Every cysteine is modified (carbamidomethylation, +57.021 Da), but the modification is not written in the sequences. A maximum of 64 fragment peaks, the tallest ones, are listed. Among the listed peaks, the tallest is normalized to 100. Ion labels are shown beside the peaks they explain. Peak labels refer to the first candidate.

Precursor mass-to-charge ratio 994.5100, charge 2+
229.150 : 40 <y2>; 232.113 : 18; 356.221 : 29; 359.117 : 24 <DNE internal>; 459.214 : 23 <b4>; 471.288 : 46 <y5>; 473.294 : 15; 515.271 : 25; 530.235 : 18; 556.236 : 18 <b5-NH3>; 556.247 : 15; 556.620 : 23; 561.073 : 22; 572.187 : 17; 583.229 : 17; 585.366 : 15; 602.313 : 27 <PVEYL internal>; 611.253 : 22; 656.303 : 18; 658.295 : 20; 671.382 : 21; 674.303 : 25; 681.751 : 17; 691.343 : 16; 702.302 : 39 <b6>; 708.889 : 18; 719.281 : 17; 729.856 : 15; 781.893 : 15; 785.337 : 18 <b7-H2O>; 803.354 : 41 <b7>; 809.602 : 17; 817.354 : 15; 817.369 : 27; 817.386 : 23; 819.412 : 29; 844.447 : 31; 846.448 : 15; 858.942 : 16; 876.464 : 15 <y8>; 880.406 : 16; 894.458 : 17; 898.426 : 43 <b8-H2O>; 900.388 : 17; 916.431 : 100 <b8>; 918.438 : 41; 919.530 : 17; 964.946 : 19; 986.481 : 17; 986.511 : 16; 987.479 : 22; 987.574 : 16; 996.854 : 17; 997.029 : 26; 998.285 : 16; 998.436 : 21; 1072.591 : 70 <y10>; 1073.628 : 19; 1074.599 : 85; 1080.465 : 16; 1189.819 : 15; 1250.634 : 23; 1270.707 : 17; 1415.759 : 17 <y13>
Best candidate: VMIDNETLPVEYLGGKPL (highly likely)
PTMs: none | Elemental formula: C90H146N20O28S | Share of listed intensity explained: 33% | Bonds covered: 8 of 17 | Observed mass: 1987.005 Da | Termini: one end was not made by the enzyme | Order taken from the database: V1-D4, P9-V10, E11-L13, G14-K16, P17-L18

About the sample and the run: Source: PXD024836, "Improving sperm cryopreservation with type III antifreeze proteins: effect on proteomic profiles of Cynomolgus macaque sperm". Proteins were cut into peptides with trypsin. The instrument was timsTOF Pro.